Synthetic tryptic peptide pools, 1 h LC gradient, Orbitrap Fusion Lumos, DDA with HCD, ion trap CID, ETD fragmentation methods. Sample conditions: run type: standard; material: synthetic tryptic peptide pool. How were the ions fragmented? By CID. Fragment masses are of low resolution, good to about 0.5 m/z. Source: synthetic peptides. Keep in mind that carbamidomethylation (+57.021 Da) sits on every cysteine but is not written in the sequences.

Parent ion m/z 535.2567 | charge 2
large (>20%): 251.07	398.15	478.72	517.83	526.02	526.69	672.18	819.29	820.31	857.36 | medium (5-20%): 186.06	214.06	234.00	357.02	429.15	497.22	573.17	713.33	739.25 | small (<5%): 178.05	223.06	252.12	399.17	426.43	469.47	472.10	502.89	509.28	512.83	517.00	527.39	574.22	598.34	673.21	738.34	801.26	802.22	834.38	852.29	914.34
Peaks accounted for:
357.02 y3
472.10 y4
573.17 y5
672.18 y6
819.29 y7
478.72 y8++
251.07 b2
398.15 b3
497.22 b4
598.34 b5
713.33 b6
914.34 b8
801.26 y7-H2O
802.22 y7-NH3
223.06 a2
526.02 precursor-H2O++
399.17 b3 isotope
574.22 y5 isotope
673.21 y6 isotope
820.31 y7 isotope
Call: LHFVTDSNH
Probability correct: 0.99
Calculated mass: 1068.4989 Da | Precursor mass error: -0.0 ppm | Bonds covered: 7 of 8 | Residues the ladder does not order: S7-N8